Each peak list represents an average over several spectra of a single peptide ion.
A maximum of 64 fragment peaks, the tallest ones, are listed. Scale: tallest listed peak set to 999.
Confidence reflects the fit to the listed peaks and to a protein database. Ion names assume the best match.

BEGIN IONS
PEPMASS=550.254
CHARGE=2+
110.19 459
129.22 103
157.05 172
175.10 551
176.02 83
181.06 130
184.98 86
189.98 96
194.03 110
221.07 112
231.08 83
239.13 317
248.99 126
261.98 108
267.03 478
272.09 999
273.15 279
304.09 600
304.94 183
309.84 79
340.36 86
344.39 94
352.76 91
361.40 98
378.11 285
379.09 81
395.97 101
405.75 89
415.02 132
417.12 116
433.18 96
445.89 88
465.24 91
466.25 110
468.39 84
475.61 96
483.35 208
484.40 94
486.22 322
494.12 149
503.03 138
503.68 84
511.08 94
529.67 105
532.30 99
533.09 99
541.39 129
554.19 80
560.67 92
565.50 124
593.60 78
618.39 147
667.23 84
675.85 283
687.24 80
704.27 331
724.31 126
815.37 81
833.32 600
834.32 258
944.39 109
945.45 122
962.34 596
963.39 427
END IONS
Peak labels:
157.05 → y1-H2O
175.10 → y1
239.13 → a2
248.99 → b2-H2O
267.03 → b2
304.09 → y2
352.76 → y6²⁺
378.11 → b3-H2O
379.09 → b3-H2O+i
395.97 → b3
417.12 → y7²⁺
433.18 → y3
541.39 → precursor-H2O²⁺
554.19 → b5
667.23 → b6
687.24 → y6-NH3
704.27 → y6
833.32 → y7
834.32 → y7+i
944.39 → y8-H2O
962.34 → y8
963.39 → y8+i
Suggested sequence: HEESAIEER
Estimated confidence: 99%
Mods: none | Molecular formula: C44H70N14O19 | Order taken from the database: S4-A5

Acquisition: Source organism: Zea mays. Fragmentation type: HCD. Fragment m/z values are accurate only to about 0.5.